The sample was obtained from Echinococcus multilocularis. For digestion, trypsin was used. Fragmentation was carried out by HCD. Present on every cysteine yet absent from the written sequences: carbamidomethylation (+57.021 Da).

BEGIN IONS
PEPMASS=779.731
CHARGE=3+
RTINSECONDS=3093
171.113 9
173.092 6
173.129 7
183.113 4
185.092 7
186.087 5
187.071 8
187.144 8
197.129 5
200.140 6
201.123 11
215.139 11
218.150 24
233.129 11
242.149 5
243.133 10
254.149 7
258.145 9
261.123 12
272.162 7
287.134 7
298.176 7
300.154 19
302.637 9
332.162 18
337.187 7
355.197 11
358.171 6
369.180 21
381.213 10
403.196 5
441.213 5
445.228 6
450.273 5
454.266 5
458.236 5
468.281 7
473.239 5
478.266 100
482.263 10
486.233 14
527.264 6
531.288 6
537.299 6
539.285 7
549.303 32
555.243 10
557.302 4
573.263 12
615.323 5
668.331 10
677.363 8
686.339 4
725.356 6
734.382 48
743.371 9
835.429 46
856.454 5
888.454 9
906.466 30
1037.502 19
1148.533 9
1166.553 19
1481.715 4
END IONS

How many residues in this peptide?
Residues: 22.

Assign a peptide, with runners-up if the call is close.
ADIWSIGITTIEMATGQAPYAK
Conf.: secure

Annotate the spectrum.
internal-IG at 171.113, internal-AT at 173.092, internal-GQ at 186.087, b2 at 187.071, internal-IT-CO at 187.144, internal-IT-H2O at 197.129, y2-H2O at 200.140, y2-NH3 at 201.123, internal-IT at 215.139, y2 at 218.150, internal-PY-CO at 233.129, internal-IE at 243.133, internal-SIG at 258.145, internal-PY at 261.123, a3 at 272.162, internal-TGQ at 287.134, b3 at 300.154, internal-APY at 332.162, internal-ATGQ at 358.171, y3 at 381.213, internal-APYA at 403.196, y9-NH3(2+) at 445.228, a4 at 458.236, y4 at 478.266, b4 at 486.233, y5 at 549.303, b5 at 573.263, y6 at 677.363, b7-H2O at 725.356, y7 at 734.382, b7 at 743.371, y8 at 835.429, b8 at 856.454, y9-H2O at 888.454, y9 at 906.466, y10 at 1037.502, y11-H2O at 1148.533, y11 at 1166.553, y14 at 1481.715

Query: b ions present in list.
b2, b3, b4, b5, b7 and b8.

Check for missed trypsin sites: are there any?
Count: 0.

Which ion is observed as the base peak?
Ion: y4. m/z: 478.266. Corresponds to the last 4 residues (PYAK), charge 1+.